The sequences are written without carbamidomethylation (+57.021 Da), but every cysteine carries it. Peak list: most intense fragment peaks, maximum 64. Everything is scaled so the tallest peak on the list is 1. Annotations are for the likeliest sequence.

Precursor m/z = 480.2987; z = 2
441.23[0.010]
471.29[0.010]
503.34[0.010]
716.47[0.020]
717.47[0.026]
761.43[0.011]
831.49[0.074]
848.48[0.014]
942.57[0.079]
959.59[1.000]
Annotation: 716.47 y5 | 831.49 y6 +D | 441.23 b3-NH3 | 471.29 p-H2O^2+ | 959.59 p
Ranking:
#1 KDK[hydroxyisobutyryl]TLLR: about even, 40%

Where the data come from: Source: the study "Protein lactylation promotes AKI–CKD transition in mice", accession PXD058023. Origin (species): Mus musculus. The sample: material: kidney. Protein digestion was performed with trypsin. Mass spectrometer used: timsTOF Pro. These are deconvoluted peaks, so an ion of higher charge, the precursor included, can appear at its 1+ m/z.